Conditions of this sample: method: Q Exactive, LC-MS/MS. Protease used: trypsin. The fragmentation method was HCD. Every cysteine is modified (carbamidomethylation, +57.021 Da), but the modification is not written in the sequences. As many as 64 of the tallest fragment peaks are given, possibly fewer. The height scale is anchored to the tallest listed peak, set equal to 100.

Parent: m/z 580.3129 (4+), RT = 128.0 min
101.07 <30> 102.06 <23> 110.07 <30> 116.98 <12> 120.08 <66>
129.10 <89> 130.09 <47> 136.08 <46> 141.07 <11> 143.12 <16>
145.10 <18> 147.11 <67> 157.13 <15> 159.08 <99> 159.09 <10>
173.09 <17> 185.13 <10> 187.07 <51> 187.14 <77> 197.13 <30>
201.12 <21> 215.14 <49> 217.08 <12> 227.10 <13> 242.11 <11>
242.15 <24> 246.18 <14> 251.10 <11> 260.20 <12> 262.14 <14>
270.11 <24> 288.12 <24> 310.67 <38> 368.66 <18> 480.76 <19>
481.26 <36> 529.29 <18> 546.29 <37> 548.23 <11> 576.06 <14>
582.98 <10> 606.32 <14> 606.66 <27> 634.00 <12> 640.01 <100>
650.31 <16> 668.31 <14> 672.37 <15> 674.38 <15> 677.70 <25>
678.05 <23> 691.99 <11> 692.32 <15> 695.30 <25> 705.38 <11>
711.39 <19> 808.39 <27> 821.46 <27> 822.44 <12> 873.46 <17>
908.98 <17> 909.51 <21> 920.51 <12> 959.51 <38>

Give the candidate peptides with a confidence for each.
1. DATLTALDRGQQQVFKGLNDK	almost certain, 99%

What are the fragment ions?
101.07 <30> [imm(Q)] 102.06 <23> [n/a] 110.07 <30> [n/a] 116.98 <12> [n/a] 120.08 <66> [imm(F)]
129.10 <89> [y1-H2O+] 130.09 <47> [y1-NH3+] 136.08 <46> [n/a] 141.07 <11> [n/a] 143.12 <16> [n/a]
145.10 <18> [int(AT-CO)] 147.11 <67> [y1+] 157.13 <15> [int(AL-CO)] 159.08 <99> [a2+] 159.09 <10> [n/a]
173.09 <17> [int(AT)] 185.13 <10> [int(AL)] 187.07 <51> [b2+] 187.14 <77> [int(TL-CO)] 197.13 <30> [int(TL-H2O)]
201.12 <21> [n/a] 215.14 <49> [int(TL)] 217.08 <12> [n/a] 227.10 <13> [n/a] 242.11 <11> [n/a]
242.15 <24> [n/a] 246.18 <14> [n/a] 251.10 <11> [n/a] 260.20 <12> [n/a] 262.14 <14> [y2+]
270.11 <24> [b3-H2O+] 288.12 <24> [b3+] 310.67 <38> [n/a] 368.66 <18> [n/a] 480.76 <19> [n/a]
481.26 <36> [n/a] 529.29 <18> [n/a] 546.29 <37> [y5+] 548.23 <11> [n/a] 576.06 <14> [precursor-NH3++++]
582.98 <10> [n/a] 606.32 <14> [y16+++] 606.66 <27> [n/a] 634.00 <12> [n/a] 640.01 <100> [y17+++]
650.31 <16> [n/a] 668.31 <14> [n/a] 672.37 <15> [y12-H2O++] 674.38 <15> [y6+] 677.70 <25> [y18+++]
678.05 <23> [n/a] 691.99 <11> [n/a] 692.32 <15> [n/a] 695.30 <25> [n/a] 705.38 <11> [n/a]
711.39 <19> [y19+++] 808.39 <27> [n/a] 821.46 <27> [y7+] 822.44 <12> [n/a] 873.46 <17> [y15++]
908.98 <17> [y16++] 909.51 <21> [n/a] 920.51 <12> [y8+] 959.51 <38> [y17++]

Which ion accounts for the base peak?
The annotation at m/z 640.01 is y17+++, which stands for the last 17 residues (TALDRGQQQVFKGLNDK), charge 3+.

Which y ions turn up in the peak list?
y1, y2, y5, y6, y7, y8, y15, y16, y17, y18 and y19.

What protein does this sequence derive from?
Trifunctional enzyme subunit alpha, mitochondrial (HADHA, P40939), residues 391 to 411.